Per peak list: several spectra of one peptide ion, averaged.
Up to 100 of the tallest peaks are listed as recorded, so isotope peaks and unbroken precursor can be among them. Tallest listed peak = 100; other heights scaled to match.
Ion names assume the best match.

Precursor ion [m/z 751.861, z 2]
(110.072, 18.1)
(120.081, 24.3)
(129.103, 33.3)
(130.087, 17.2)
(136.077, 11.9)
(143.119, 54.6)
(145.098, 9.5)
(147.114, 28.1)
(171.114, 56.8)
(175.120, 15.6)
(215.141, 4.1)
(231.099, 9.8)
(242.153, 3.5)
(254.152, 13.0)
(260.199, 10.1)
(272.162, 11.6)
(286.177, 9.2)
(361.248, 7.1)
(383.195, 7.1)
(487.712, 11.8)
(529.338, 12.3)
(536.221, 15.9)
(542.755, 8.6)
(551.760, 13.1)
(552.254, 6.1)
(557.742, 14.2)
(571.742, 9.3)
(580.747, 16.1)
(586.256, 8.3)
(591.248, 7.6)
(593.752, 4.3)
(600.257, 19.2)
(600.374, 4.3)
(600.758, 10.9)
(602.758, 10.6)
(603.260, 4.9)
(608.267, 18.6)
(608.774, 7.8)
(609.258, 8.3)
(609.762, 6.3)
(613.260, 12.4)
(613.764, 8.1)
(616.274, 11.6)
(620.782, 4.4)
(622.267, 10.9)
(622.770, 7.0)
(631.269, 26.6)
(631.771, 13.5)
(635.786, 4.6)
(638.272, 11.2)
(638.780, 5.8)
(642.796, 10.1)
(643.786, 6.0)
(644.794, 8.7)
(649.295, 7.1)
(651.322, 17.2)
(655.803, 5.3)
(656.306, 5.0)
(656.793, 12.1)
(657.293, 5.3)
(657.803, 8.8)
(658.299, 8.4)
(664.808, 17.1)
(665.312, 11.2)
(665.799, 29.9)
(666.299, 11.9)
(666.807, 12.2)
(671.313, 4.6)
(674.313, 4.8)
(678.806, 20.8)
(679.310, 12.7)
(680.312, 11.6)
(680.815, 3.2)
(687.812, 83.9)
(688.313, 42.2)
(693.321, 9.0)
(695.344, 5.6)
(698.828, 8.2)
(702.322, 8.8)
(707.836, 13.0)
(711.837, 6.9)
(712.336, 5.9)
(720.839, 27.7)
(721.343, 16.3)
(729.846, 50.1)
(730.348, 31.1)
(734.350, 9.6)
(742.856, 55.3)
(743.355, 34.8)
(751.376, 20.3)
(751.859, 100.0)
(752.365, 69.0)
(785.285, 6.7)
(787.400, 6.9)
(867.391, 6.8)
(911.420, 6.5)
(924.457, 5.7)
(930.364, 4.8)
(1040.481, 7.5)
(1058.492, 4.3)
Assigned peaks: precursor^2 = 751.86 | precursor^2 iso1 = 752.37 | b2 = 171.11 | precursor-H2O^2 = 742.86 | a2 = 143.12 | precursor-H2O^2 iso1 = 743.36 | y1-H2O = 129.10 | y1 = 147.11 | F immonium = 120.08 | y1-NH3 = 130.09 | y10^2 = 551.76 | b3-H2O = 254.15 | y5 = 529.34 | b3 = 272.16 | y2 = 260.20 | int(ATL) = 286.18 | y13-H2O^2 = 693.32 | y10-H2O^2 = 542.76 | b4-H2O = 383.20 | y3 = 361.25 | y10^2 iso1 = 552.25 | y6 = 600.37
Rank 1: VATEFSETAPATLK with a potassium ion in place of a proton (+37.956 Da); the site is not settled (prob. 99%)

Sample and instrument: Taxon: Escherichia coli. Acquired with HCD fragmentation.